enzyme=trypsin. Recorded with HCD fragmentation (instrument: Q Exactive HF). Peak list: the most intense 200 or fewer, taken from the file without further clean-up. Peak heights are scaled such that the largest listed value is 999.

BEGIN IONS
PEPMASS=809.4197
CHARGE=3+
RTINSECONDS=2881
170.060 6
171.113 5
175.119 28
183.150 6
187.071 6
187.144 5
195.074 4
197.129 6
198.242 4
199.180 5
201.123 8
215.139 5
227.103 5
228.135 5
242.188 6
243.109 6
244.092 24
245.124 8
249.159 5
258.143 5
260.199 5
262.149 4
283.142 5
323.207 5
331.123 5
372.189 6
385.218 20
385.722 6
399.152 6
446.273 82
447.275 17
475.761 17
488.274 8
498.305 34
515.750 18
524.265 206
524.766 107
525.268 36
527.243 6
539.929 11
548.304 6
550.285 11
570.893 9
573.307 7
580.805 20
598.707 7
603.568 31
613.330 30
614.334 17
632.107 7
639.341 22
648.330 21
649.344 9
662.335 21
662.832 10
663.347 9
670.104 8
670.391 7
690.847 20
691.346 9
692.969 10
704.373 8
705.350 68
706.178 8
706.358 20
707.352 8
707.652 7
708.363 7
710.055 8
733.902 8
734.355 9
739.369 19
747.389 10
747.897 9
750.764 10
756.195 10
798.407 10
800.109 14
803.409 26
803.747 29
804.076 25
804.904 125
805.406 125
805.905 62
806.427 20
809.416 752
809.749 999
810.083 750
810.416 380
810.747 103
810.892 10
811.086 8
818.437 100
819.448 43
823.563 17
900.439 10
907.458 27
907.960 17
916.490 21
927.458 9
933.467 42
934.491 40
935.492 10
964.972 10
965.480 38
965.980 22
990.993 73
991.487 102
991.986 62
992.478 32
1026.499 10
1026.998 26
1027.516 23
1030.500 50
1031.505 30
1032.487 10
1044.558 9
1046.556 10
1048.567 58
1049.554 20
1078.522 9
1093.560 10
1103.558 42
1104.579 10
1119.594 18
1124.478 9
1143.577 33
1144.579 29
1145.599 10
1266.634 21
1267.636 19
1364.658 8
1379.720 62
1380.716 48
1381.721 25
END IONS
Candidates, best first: {"LLRDDRYDIYGLDIGSDAISR": "near certain, 99%"}
Mods: none
Molecular formula: C105H168N30O36
Theoretical neutral mass: 2425.2238 Da
Precursor mass error: +5.6 ppm
Explained intensity: 84%
Cleavages seen: 15 of 20
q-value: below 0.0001
Residues whose order the peaks leave open: L1-D4, Y7-D8, S16-D17
Ion assignments: 171.113 = internal GL | 175.119 = y1 | 187.071 = internal DA | 199.180 = a2 | 201.123 = internal IS | 245.124 = y2-17 | 258.143 = internal IGS | 262.149 = y2 | 331.123 = internal GSDA | 385.218 = b6^2+ | 385.722 = b6^2+ 13C | 446.273 = y4 | 447.275 = y4 13C | 498.305 = b4 | 515.750 = b8-17^2+ | 524.265 = b8^2+ | 524.766 = b8^2+ 13C | 525.268 = b8^2+ 13C2 | 580.805 = b9^2+ | 613.330 = b5 | 614.334 = b5 13C | 648.330 = y6 | 662.335 = b10^2+ | 662.832 = b10^2+ 13C | 690.847 = b11^2+ | 691.346 = b11^2+ 13C | 705.350 = y7 | 706.358 = y7 13C | 739.369 = y14-17^2+ | 747.389 = b12^2+ | 747.897 = b12^2+ 13C | 803.409 = parent-18^3+ | 803.747 = parent-18^3+ 13C | 804.076 = parent-18^3+ 13C2 | 804.904 = b13^2+ | 805.406 = b13^2+ 13C | 805.905 = b13^2+ 13C2 | 809.416 = parent^3+ | 809.749 = parent^3+ 13C | 810.083 = parent^3+ 13C2 | 810.416 = parent^3+ 13C3 | 818.437 = y8 | 819.448 = y8 13C | 907.458 = y16^2+ | 907.960 = y16^2+ 13C | 933.467 = y9 | 964.972 = y17^2+ | 990.993 = b17^2+ | 991.487 = b17^2+ 13C | 991.986 = b17^2+ 13C2 | 1026.499 = b18^2+ | 1030.500 = b8-17 | 1031.505 = b8-17 13C | 1046.556 = y10 | 1103.558 = y11 | 1143.577 = b9-17 | 1144.579 = b9-17 13C | 1266.634 = y12 | 1267.636 = y12 13C | 1379.720 = y13 | 1380.716 = y13 13C | 1381.721 = y13 13C2